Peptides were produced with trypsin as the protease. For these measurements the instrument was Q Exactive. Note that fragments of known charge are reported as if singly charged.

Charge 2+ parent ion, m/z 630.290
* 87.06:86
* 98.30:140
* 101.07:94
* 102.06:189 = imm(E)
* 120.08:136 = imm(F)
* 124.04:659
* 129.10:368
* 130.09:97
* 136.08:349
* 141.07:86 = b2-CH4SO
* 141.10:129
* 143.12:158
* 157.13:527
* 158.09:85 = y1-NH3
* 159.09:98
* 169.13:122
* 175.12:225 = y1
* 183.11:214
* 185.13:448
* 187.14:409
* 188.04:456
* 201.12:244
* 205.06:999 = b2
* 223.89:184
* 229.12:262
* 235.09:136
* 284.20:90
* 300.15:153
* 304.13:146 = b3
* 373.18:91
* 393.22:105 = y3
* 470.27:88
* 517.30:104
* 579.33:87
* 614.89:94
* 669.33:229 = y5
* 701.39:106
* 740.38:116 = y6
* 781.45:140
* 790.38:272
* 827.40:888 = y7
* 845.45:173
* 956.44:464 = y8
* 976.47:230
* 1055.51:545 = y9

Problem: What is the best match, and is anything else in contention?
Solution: GM[Oxidation]VESAFEFAR
Conf.: high

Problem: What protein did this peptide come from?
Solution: 4-hydroxy-3-methylbut-2-en-1-yl diphosphate synthase (ferredoxin), chloroplastic (ISPG, F4K0E8), residues 256 to 266 (other genes whose proteins hold it: 2).

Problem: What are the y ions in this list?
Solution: y1, y3, y5, y6, y7, y8 and y9.

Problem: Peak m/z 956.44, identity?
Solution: The ion observed at m/z 956.44 is y8. It represents the last 8 residues (ESAFEFAR), charge 1+.

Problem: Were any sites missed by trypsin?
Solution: Count: 0.